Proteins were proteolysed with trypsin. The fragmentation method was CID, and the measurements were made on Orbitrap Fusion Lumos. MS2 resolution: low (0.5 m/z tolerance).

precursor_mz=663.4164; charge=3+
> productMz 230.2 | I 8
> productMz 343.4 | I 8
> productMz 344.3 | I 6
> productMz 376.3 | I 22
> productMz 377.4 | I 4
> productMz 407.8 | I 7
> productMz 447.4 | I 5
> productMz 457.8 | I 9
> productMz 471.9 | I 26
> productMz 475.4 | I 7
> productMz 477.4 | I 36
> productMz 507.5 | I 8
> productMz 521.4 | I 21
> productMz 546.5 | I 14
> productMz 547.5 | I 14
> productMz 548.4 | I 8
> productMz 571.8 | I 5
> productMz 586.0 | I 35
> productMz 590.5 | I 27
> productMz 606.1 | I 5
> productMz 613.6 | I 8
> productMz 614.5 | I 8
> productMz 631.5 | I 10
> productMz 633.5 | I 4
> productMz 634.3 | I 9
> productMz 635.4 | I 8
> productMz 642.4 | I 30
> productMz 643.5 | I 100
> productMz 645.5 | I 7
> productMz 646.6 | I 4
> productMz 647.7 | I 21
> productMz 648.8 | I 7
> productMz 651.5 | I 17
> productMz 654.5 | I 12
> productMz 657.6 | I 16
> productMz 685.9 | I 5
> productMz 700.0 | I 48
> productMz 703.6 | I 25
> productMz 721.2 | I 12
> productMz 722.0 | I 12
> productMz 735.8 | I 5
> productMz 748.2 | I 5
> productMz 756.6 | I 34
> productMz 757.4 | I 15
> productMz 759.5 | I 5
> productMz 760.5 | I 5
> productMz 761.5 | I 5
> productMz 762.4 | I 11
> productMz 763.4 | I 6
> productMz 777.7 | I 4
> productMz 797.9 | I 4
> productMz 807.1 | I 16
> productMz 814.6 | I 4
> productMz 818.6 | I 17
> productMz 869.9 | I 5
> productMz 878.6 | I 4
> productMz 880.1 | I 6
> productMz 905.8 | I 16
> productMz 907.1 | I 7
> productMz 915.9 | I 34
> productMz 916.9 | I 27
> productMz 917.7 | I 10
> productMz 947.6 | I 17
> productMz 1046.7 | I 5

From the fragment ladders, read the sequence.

Precursor at m/z 663.4164 and 3+, hence neutral mass 1987.227 Da.

y ladder, read from the C-terminal end, beginning with water plus a proton (19.018):
y1 376.3: +357.3 = K(+229.16)
y2 477.4: +101.1 = T
y3 590.5: +113.1 = L/I
y4 703.6: +113.1 = L/I
y5 818.6: +115.0 = D
y6 947.6: +129.0 = E
y7 1046.7: +99.1 = V
From the final y ion to the full peptide (MH+): 941.5 = a stretch that the mass alone does not identify

These steps get as far as (941.5 Da)VEDLLTK[+229.1629], leaving the gaps open. Read L as L or I.

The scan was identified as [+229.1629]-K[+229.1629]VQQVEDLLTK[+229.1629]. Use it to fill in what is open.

941.5 = [+229.1629]-K[+229.1629]VQQ (calculated 941.606)
Peptide mass: 1987.229 Da (calculated).

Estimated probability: 0.99
Peak labels: 376.3 = y1 +K[+229.1629], 477.4 = y2 +T, 590.5 = y3 +L, 703.6 = y4 +L, 818.6 = y5 +D, 947.6 = y6 +E, 1046.7 = y7 +V, 814.6 = b3 +[+229.1629]-K[+229.1629]VQ, 407.8 = b3^2, 471.9 = b4^2 +Q, 521.4 = b5^2 +V, 586.0 = b6^2 +E, 643.5 = b7^2 +D, 700.0 = b8^2 +L, 756.6 = b9^2 +L, 807.1 = b10^2 +T, 657.6 = p-H2O^3, 377.4 = y1 M+1